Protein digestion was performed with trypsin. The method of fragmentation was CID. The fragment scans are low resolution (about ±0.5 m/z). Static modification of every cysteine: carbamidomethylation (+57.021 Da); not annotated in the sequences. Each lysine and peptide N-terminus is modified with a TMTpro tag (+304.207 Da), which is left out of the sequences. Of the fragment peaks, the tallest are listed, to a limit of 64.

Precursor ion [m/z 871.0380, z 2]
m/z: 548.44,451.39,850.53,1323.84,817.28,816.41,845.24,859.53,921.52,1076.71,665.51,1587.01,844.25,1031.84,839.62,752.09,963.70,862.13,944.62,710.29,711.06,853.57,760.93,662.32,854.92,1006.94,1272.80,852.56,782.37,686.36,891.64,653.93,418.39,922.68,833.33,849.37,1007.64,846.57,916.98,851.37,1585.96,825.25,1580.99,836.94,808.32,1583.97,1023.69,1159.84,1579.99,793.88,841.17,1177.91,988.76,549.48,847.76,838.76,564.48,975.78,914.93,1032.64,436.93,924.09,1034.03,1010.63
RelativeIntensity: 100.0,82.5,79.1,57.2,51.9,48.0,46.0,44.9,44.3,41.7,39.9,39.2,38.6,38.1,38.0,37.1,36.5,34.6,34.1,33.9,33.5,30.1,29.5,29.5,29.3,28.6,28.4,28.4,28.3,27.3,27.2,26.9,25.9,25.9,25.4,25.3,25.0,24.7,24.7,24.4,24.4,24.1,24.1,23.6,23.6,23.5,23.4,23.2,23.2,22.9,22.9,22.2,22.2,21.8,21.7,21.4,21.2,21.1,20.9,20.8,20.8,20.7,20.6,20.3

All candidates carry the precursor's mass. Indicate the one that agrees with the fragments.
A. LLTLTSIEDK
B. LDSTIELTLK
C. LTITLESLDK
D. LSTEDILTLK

It's D: LSTEDILTLK.

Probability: 99%
Marked peaks: b1 418.39 | y1 451.39 | y2 564.48 | y3 665.51 | b5 850.53 | b5 13C 851.37 | p-18^2 862.13 | y5 891.64 | b6 963.70 | b7 1076.71 | b9-18 1272.80 | y9 1323.84